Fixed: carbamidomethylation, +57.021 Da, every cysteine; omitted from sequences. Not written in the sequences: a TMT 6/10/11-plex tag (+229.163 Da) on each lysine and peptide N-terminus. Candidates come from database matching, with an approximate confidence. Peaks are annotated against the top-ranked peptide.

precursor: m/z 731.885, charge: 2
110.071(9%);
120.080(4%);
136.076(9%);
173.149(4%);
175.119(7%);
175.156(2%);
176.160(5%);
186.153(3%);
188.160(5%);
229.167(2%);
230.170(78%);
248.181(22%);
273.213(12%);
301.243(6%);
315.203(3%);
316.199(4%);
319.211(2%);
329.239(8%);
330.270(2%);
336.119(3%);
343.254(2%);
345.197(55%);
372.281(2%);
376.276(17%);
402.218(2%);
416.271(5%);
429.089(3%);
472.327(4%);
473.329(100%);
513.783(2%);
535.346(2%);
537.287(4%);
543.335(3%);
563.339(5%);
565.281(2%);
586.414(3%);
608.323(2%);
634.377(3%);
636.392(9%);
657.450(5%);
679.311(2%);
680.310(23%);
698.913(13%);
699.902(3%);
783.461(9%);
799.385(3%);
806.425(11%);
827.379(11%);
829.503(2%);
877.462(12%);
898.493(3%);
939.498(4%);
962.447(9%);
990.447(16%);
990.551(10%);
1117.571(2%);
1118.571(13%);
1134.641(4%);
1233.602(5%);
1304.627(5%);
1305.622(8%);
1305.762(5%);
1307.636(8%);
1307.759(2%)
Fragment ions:
120.080 → immonium F
136.076 → immonium Y
230.170 → whole tag
336.119 → internal GYD
345.197 → b1
376.276 → y1
402.218 → b2
473.329 → y2
537.287 → a3
565.281 → b3
636.392 → y3
680.310 → b4
783.461 → y4
799.385 → a5
827.379 → b5
898.493 → y5
962.447 → a6
990.447 → b6
1118.571 → y7
Proposed sequence: N[Deamidated]GYDFYPK
Assignment confidence: very strong, 99%
Could also be: none
Mods: deamidation on N1
Bonds covered: 7 of 7
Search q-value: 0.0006
Organism: Rattus norvegicus
Stretches of unproven order: none

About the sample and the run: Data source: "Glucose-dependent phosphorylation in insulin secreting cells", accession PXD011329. The sample was obtained from Rattus norvegicus. Sample conditions: strain: INS-1E; material: cell lysate; medium: Krebs-Ringer bicarbonate HEPES buffer; multiplexed conditions: high glucose 16.7 mM and low glucose 2.5 mM at 5, 30 and 60 min. The protein sample was treated with trypsin for digestion. Acquisition instrument: LTQ Orbitrap Elite.